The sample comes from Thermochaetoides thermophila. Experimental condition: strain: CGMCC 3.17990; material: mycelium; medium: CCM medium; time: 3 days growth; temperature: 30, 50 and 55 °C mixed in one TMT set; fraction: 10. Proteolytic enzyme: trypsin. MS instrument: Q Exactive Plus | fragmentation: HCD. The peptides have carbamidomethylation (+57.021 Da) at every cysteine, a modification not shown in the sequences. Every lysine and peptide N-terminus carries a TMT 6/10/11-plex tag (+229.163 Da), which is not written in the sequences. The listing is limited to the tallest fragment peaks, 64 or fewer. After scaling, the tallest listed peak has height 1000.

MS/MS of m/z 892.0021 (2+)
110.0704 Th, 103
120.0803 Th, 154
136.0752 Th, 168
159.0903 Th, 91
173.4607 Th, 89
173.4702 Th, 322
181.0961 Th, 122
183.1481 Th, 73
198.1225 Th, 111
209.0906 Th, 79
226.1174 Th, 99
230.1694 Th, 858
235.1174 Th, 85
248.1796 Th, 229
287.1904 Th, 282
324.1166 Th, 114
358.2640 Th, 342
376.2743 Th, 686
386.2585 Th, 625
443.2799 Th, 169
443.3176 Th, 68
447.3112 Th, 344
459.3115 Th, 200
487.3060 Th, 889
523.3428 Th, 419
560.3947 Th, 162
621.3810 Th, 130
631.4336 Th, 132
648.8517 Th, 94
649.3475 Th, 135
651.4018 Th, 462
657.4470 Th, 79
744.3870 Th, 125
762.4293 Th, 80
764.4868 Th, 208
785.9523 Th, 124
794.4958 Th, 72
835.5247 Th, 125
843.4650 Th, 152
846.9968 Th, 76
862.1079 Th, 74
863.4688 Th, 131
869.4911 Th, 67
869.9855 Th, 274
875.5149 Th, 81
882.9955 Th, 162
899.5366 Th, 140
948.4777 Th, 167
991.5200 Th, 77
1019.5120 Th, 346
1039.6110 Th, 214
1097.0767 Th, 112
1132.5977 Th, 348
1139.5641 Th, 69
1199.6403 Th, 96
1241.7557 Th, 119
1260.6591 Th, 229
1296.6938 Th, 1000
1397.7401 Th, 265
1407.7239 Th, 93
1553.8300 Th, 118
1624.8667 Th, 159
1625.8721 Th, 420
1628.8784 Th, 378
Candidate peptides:
1. GVTPCFGAIQFK	high, 99%
Calculated monoisotopic mass: 1781.9904 Da; Error: -0.4 ppm; Explained intensity: 62%; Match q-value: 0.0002; Source protein: ABC transporter domain-containing protein (CTHT_0043490, G0S8U8); Protein's organism: Chaetomium thermophilum; Precursor neutral mass: 1781.990 Da; Residues whose order the peaks leave open: F6-G7
Ion assignments: y9+ 1296.69, b3+ 487.31, tag ion 230.17, y1+ 376.27, b2+ 386.26, y3+ 651.40, y2+ 523.34, b9+ 1132.60, b8+ 1019.51, a2+ 358.26, b1+ 287.19, y10+ 1397.74, b10+ 1260.66, y7+ 1039.61, y4+ 764.49, a3+ 459.31, b7+ 948.48, parent-H2O++ 883.00, immonium F 120.08, y9++ isotope 649.35, b5+ 744.39, y5+ 835.52, y8+ 1199.64, y9++ 648.85, b11+ 1407.72, y6-NH3+ 875.51, a8+ 991.52